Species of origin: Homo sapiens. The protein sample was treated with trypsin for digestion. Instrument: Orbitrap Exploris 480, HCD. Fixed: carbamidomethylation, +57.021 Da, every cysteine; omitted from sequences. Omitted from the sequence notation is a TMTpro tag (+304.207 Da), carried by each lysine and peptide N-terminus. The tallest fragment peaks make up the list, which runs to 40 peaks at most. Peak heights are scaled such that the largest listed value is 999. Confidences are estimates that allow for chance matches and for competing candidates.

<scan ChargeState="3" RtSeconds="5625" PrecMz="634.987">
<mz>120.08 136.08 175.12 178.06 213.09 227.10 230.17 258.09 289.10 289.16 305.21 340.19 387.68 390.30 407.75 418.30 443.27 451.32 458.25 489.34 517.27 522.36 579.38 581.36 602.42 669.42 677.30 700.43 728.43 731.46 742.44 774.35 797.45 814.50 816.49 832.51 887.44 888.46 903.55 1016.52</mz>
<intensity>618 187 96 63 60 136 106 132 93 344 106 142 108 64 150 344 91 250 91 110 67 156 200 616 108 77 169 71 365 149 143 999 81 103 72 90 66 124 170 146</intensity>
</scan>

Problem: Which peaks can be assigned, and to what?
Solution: 175.12 -> y1, 289.16 -> y3, 517.27 -> y5, 677.30 -> y6, 774.35 -> y7, 387.68 -> y7++, 887.44 -> y8, 418.30 -> b1, 581.36 -> b2, 728.43 -> b3, 888.46 -> b4, 1016.52 -> b5, 390.30 -> a1, 700.43 -> a3, 258.09 -> int. PC, 289.10 -> int. CQ, 120.08 -> F immonium, 136.08 -> Y immonium, 305.21 -> intact tag

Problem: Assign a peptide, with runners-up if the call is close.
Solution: IYFCQIPCLN(+0.98)GGR (prob. 0.98)

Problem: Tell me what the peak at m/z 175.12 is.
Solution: The peak at m/z 175.12 comes from y1, that is, the last residue (R), charge 1+.

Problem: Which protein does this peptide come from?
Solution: Latent-transforming growth factor beta-binding protein 2 (LTBP2, Q14767), residues 397 to 409.

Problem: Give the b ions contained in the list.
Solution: b1, b2, b3, b4 and b5.

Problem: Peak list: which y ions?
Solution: y1, y3, y5, y6, y7 and y8.